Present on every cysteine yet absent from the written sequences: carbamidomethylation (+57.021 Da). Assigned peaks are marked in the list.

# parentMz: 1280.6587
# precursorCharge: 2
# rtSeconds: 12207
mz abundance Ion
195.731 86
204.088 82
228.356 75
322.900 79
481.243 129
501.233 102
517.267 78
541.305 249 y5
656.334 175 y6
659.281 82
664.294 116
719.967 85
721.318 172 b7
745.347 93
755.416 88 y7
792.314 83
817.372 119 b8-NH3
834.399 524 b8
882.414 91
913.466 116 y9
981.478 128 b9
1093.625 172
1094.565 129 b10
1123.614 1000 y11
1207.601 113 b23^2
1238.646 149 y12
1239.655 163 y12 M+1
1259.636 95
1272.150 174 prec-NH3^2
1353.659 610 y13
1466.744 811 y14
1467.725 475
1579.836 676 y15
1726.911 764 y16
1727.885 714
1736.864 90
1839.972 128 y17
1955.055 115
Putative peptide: AVYSDANIFLLDDPLSAVDSHVAK
Probability correct: 0.90
Mods: none
Elemental formula: C115H178N28O38
Monoisotopic mass: 2559.2857 Da
Share of listed intensity explained: 69%
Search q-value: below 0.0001
Protein: ATP-binding cassette sub-family C member 3 (Abcc3, B2RX12)
Protein positions: 763-786
Observed mass: 2559.303 Da
Order not shown by the fragments: A1-N7, P14-L15, S16-A17, S20-A23

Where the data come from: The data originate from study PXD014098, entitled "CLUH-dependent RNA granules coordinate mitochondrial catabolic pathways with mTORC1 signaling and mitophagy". Species of origin: Mus musculus. Experimental condition: material: primary hepatocytes; genotype: liver-specific Cluh knockout. enzyme=trypsin. The fragmentation method was HCD, and the measurements were made on Q Exactive.